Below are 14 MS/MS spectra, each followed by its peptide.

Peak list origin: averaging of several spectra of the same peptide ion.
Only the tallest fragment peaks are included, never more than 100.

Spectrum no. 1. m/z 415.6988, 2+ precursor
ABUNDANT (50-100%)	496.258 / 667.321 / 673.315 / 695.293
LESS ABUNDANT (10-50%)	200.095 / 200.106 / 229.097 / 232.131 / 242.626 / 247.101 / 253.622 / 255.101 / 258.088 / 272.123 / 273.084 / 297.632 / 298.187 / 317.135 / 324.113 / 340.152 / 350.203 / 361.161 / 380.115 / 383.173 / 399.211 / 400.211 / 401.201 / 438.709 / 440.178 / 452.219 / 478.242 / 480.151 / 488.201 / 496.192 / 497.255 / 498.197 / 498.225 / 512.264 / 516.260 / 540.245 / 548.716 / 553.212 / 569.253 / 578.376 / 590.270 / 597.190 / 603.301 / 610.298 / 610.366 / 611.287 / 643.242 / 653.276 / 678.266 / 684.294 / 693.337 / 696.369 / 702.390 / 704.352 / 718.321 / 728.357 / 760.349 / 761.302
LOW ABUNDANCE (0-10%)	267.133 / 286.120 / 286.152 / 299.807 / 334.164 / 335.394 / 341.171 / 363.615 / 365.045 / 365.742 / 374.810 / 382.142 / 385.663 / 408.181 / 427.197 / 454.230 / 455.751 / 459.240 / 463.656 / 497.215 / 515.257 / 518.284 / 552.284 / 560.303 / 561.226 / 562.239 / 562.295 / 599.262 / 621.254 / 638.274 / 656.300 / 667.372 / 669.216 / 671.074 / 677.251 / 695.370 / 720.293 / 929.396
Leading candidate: YGNPHSR [99%]
Assigned peaks: 399.211 is y3; 496.258 is y4; 610.298 is y5; 667.321 is y6; 334.164 is y6++; 569.253 is b5; 478.242 is y4-H2O; 638.274 is b6-H2O; 497.255 is y4 iso1

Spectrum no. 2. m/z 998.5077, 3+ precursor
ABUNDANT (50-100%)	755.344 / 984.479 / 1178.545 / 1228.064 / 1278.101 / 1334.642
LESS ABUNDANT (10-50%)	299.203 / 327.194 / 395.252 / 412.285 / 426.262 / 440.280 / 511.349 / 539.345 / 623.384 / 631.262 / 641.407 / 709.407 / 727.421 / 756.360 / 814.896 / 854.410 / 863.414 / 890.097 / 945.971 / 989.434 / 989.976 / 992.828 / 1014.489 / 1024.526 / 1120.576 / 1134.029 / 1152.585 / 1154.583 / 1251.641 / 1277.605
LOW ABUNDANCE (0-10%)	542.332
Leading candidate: VGAVLVTSPTYHGVC[Carbamidomethyl]SNVQGIVSVC[Carbamidomethyl]HPR [90%]
Assigned peaks: 755.344 is y6; 854.410 is y7; 1024.526 is y9; 1152.585 is y10; 1251.641 is y11; 1134.029 is y20++; 1228.064 is y22++; 1277.605 is y23++; 327.194 is b4; 440.280 is b5; 539.345 is b6; 727.421 is b8; 814.896 is b16++; 709.407 is b8-H2O; 863.414 is b17-NH3++; 1154.583 is b23-H2O++; 299.203 is a4; 412.285 is a5; 511.349 is a6; 992.828 is parent-NH3+++; 756.360 is y6 iso1; 1278.101 is y23++ iso1

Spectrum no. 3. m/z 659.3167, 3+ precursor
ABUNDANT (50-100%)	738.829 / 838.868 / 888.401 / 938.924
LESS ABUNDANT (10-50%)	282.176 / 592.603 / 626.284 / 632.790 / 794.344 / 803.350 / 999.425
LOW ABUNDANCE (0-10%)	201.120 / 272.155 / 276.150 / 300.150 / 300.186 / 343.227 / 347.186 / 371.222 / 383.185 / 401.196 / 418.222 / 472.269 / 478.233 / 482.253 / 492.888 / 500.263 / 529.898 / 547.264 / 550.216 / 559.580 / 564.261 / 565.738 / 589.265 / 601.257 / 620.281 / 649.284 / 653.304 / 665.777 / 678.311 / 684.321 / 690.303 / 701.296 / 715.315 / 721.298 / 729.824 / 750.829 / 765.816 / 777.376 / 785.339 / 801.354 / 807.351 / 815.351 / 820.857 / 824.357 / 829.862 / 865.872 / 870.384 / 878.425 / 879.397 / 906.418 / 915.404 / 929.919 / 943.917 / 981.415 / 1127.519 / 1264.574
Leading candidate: VTVAEPDHKEEGHEAAEK [99%]
Assigned peaks: 276.150 is y2; 347.186 is y3; 418.222 is y4; 547.264 is y5; 684.321 is y6; 870.384 is y8; 999.425 is y9; 1127.519 is y10; 564.261 is y10++; 1264.574 is y11; 632.790 is y11++; 690.303 is y12++; 738.829 is y13++; 803.350 is y14++; 838.868 is y15++; 559.580 is y15+++; 888.401 is y16++; 592.603 is y16+++; 938.924 is y17++; 626.284 is y17+++; 201.120 is b2; 300.186 is b3; 371.222 is b4; 500.263 is b5; 915.404 is b17++; 401.196 is y4-NH3; 981.415 is y9-H2O; 729.824 is y13-H2O++; 794.344 is y14-H2O++; 829.862 is y15-H2O++; 879.397 is y16-H2O++; 929.919 is y17-H2O++; 282.176 is b3-H2O; 482.253 is b5-H2O; 343.227 is a4; 472.269 is a5; 653.304 is parent-H2O+++; 272.155 is int TVA; 300.150 is int VAE; 478.233 is int PDHK

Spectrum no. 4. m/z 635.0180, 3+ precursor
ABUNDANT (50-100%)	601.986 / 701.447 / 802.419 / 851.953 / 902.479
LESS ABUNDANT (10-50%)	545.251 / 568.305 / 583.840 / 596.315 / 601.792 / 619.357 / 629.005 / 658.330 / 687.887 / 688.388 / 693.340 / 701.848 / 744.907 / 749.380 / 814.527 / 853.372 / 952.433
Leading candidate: VTVDNHASQHLLSLLQK [99%]
Assigned peaks: 701.447 is y6; 814.527 is y7; 583.840 is y10++; 619.357 is y11++; 687.887 is y12++; 744.907 is y13++; 802.419 is y14++; 851.953 is y15++; 568.305 is y15+++; 902.479 is y16++; 601.986 is y16+++; 952.433 is b9; 545.251 is b10++; 601.792 is b11++; 658.330 is b12++; 701.848 is b13++; 693.340 is b13-NH3++; 749.380 is b14-H2O++; 629.005 is parent-H2O+++; 688.388 is y12++ iso1

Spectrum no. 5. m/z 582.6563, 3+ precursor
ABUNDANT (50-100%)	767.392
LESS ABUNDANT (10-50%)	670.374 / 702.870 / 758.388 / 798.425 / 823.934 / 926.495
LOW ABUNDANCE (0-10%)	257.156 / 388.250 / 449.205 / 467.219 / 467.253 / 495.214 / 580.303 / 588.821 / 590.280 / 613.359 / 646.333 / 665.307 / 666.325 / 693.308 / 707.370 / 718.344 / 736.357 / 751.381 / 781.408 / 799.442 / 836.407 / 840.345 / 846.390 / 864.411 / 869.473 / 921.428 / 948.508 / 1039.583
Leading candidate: VIELDHLGAQGPQIQK [99%]
Assigned peaks: 388.250 is y3; 613.359 is y5; 670.374 is y6; 798.425 is y7; 869.473 is y8; 926.495 is y9; 1039.583 is y10; 588.821 is y11++; 646.333 is y12++; 702.870 is y13++; 767.392 is y14++; 823.934 is y15++; 707.370 is b6; 948.508 is b9; 257.156 is y2-H2O; 781.408 is y7-NH3; 580.303 is y11-NH3++; 758.388 is y14-H2O++; 467.253 is int PQIQ; 495.214 is int ELDH

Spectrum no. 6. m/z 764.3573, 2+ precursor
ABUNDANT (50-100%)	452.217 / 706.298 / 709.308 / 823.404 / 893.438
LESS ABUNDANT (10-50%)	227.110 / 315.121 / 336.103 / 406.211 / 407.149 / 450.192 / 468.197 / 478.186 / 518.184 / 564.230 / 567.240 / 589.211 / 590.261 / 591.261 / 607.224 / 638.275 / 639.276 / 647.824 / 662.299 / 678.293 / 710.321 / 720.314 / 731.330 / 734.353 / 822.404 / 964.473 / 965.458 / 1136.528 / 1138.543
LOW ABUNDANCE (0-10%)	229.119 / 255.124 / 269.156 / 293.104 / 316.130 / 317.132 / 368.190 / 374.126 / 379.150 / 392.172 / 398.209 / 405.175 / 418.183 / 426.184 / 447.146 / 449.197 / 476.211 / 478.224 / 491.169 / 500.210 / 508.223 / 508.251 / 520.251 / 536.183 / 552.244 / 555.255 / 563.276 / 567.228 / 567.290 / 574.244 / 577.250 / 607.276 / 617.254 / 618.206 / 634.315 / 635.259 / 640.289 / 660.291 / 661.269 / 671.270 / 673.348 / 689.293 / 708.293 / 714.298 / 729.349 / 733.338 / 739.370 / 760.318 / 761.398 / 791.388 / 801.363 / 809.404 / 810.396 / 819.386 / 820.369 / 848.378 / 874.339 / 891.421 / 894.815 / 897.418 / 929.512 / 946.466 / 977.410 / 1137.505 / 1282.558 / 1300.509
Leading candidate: VEYGDAAIAADPAGAH [99%]
Assigned peaks: 227.110 is y2; 452.217 is y5; 567.240 is y6; 638.275 is y7; 709.308 is y8; 822.404 is y9; 893.438 is y10; 964.473 is y11; 1136.528 is y13; 229.119 is b2; 392.172 is b3; 449.197 is b4; 564.230 is b5; 635.259 is b6; 706.298 is b7; 819.386 is b8; 946.466 is y11-H2O; 617.254 is b6-H2O; 801.363 is b8-H2O; 678.293 is a7; 791.388 is a8; 315.121 is int GDAA; 407.149 is int YGDA; 316.130 is int GDAA iso1; 710.321 is y8 iso1

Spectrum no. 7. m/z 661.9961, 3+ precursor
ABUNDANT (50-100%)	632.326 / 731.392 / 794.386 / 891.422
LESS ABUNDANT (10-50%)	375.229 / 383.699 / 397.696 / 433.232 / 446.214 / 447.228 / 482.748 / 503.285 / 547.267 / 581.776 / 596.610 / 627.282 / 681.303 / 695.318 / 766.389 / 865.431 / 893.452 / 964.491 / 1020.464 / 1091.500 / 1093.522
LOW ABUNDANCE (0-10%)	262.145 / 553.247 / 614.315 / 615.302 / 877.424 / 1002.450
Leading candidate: VMGHQQLVAEC[Carbamidomethyl]VEQLSR [99%]
Assigned peaks: 262.145 is y2; 375.229 is y3; 503.285 is y4; 632.326 is y5; 731.392 is y6; 891.422 is y7; 446.214 is y7++; 1020.464 is y8; 1091.500 is y9; 877.424 is y15++; 553.247 is b5; 681.303 is b6; 794.386 is b7; 397.696 is b7++; 893.452 is b8; 447.228 is b8++; 964.491 is b9; 482.748 is b9++; 1093.522 is b10; 547.267 is b10++; 627.282 is b11++; 614.315 is y5-H2O; 615.302 is y5-NH3; 1002.450 is y8-H2O; 766.389 is a7

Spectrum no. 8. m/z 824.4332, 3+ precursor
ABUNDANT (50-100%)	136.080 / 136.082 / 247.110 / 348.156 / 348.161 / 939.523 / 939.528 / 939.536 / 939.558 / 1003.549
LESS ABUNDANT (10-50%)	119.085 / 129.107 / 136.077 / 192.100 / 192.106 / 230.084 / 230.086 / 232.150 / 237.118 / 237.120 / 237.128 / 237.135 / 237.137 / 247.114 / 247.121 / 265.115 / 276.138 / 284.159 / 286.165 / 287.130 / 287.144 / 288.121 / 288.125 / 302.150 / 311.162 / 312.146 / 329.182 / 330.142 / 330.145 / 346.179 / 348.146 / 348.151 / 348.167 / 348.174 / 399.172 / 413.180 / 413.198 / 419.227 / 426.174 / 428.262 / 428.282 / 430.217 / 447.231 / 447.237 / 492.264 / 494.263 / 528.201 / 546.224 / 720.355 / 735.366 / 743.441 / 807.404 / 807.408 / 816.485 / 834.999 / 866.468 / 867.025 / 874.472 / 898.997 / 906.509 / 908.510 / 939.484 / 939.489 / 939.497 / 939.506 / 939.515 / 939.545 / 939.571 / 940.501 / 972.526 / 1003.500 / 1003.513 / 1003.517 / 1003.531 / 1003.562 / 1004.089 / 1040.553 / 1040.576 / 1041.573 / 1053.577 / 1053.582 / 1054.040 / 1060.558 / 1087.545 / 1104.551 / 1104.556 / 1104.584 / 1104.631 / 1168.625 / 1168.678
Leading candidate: YTTVQFTGEVLKTPVSLDM[Oxidation]LGR [90%]
Assigned peaks: 232.150 is y2; 492.264 is y4; 720.355 is y6; 807.404 is y7; 906.509 is y8; 1003.531 is y9; 1104.584 is y10; 866.468 is y16++; 1053.577 is y19++; 265.115 is b2; 428.262 is y4-CH4SO; 939.536 is y9-CH4SO; 1040.576 is y10-CH4SO; 1087.545 is y10-NH3; 1168.678 is y11-CH4SO; 247.110 is b2-H2O; 348.156 is b3-H2O; 447.231 is b4-H2O; 237.120 is a2; 136.077 is imm(Y); 1041.573 is y10-CH4SO iso1

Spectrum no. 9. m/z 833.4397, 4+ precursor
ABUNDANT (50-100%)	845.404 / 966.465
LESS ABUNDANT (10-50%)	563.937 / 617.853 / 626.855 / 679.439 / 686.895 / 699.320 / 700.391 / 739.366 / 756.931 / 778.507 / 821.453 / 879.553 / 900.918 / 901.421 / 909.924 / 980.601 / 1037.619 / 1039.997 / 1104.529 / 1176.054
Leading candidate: VLKPLGAVTTGSQFLEPDGLFPNHIPNPEDK [90%]
Assigned peaks: 699.320 is y6; 739.366 is y13++; 845.404 is y15++; 563.937 is y15+++; 909.924 is y16++; 966.465 is y17++; 1039.997 is y18++; 1176.054 is y21++; 679.439 is b7; 778.507 is b8; 879.553 is b9; 980.601 is b10; 1037.619 is b11; 626.855 is b13++; 700.391 is b14++; 756.931 is b15++; 821.453 is b16++; 900.918 is y16-H2O++; 617.853 is b13-H2O++; 901.421 is y16-H2O++ iso1

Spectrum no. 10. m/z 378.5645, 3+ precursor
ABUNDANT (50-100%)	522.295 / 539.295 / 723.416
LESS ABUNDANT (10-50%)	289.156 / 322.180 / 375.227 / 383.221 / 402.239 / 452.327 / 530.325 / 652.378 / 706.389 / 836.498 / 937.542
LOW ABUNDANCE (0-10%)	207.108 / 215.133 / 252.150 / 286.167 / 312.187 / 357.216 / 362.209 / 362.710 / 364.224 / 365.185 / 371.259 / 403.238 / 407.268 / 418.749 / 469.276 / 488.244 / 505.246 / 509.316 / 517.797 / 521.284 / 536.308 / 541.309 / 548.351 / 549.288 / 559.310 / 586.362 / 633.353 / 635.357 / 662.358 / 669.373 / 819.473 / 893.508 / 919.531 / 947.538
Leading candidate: VPTLAIHLNR [99%]
Assigned peaks: 289.156 is y2; 402.239 is y3; 539.295 is y4; 652.378 is y5; 723.416 is y6; 362.209 is y6++; 836.498 is y7; 418.749 is y7++; 937.542 is y8; 469.276 is y8++; 517.797 is y9++; 521.284 is y4-H2O; 635.357 is y5-NH3; 706.389 is y6-NH3; 819.473 is y7-NH3; 919.531 is y8-H2O; 215.133 is int TL; 286.167 is int TLA; 312.187 is int PTL; 322.180 is int AIH; 364.224 is int IHL; 365.185 is int HLN; 383.221 is int PTLA; 633.353 is int PTLAIH; 403.238 is y3 iso1

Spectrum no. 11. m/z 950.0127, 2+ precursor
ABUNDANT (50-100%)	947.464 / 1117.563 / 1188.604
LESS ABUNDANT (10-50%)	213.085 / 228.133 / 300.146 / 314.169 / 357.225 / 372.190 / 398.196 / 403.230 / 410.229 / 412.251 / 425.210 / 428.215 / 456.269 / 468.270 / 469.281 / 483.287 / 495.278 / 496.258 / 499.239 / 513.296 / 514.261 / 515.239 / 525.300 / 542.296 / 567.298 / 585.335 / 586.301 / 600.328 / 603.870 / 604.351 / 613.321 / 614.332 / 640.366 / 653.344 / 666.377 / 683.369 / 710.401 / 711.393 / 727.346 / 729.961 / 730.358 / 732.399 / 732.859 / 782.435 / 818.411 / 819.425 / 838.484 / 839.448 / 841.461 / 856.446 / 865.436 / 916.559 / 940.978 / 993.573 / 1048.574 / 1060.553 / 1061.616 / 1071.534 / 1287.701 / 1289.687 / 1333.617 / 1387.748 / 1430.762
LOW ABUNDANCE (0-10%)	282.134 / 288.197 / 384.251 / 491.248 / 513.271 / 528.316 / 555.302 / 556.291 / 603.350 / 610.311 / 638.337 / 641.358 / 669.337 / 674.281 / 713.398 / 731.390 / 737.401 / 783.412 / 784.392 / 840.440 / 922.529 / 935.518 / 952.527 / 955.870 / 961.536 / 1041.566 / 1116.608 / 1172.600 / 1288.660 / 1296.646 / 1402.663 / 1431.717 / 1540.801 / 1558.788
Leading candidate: VAGLEAAVAGLESQISDLR [99%]
Assigned peaks: 288.197 is y2; 403.230 is y3; 603.350 is y5; 731.390 is y6; 818.411 is y7; 947.464 is y8; 1060.553 is y9; 1117.563 is y10; 1188.604 is y11; 1287.701 is y12; 1558.788 is y15; 228.133 is b3; 711.393 is b8; 782.435 is b9; 839.448 is b10; 952.527 is b11; 1296.646 is b14; 585.335 is y5-H2O; 586.301 is y5-NH3; 713.398 is y6-H2O; 1540.801 is y15-H2O; 856.446 is y17-NH3++; 940.978 is parent-H2O++; 300.146 is int GLE; 314.169 is int LEA; 819.425 is y7 iso1; 840.440 is b10 iso1

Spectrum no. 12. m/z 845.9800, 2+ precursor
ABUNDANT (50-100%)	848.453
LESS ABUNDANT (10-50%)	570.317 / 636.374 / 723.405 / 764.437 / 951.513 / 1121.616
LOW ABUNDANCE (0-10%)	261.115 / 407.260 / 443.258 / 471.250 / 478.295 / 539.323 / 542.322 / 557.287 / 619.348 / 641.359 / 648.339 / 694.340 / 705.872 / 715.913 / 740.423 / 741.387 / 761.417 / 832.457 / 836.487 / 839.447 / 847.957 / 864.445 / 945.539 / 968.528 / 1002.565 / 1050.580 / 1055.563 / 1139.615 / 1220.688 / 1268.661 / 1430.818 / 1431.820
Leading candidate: YPPLVAVDLSPPPAVR [99%]
Assigned peaks: 539.323 is y5; 636.374 is y6; 723.405 is y7; 836.487 is y8; 951.513 is y9; 1050.580 is y10; 1121.616 is y11; 1220.688 is y12; 1430.818 is y14; 715.913 is y14++; 764.437 is y15++; 471.250 is b4; 570.317 is b5; 641.359 is b6; 740.423 is b7; 968.528 is b9; 1055.563 is b10; 619.348 is y6-NH3; 443.258 is a4; 542.322 is a5; 407.260 is int PPLV; 478.295 is int PPLVA; 1431.820 is y14 iso1

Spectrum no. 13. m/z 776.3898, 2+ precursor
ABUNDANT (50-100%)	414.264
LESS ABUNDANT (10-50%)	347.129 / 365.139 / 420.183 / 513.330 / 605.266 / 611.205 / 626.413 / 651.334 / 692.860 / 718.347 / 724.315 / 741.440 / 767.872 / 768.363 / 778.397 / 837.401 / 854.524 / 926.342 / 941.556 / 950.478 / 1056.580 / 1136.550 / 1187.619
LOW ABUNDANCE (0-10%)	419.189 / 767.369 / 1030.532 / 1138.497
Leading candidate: YSNMDSLDLVPGLK [99%]
Assigned peaks: 414.264 is y4; 513.330 is y5; 626.413 is y6; 741.440 is y7; 854.524 is y8; 941.556 is y9; 1056.580 is y10; 1187.619 is y11; 651.334 is y12++; 365.139 is b3; 611.205 is b5; 926.342 is b8; 1138.497 is b10; 347.129 is b3-H2O; 767.369 is parent-H2O++; 767.872 is parent-NH3++; 768.363 is parent-NH3++ iso1

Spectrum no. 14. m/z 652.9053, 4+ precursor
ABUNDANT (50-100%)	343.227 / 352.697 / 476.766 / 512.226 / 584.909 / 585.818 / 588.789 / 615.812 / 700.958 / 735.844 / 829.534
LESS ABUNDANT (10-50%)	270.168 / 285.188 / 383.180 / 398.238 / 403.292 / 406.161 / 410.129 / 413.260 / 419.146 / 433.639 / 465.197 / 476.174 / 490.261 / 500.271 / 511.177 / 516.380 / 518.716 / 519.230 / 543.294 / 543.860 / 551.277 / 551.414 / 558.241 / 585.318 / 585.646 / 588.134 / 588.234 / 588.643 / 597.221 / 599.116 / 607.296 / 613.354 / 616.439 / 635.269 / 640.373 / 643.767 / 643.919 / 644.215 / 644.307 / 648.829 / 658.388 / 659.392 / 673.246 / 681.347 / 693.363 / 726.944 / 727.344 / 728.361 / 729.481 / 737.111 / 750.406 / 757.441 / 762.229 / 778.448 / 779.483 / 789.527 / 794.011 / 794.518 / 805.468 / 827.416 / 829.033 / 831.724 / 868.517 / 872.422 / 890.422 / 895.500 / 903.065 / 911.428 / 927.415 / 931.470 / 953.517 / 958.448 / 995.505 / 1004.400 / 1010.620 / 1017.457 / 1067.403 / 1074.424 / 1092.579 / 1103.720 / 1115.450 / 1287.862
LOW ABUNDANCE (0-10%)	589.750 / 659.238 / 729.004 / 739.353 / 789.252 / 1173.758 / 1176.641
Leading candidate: VQGLLFFFASVILAQVFLVLKKK [90%]
Assigned peaks: 403.292 is y3; 516.380 is y4; 1173.758 is y10; 643.919 is y11++; 829.033 is y15++; 794.518 is y21+++; 398.238 is b4; 658.388 is b6; 805.468 is b7; 640.373 is b6-H2O; 1092.579 is b10-H2O; 829.534 is y15++ iso1

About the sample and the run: Species: Zea mays. Fragmentation method: CID.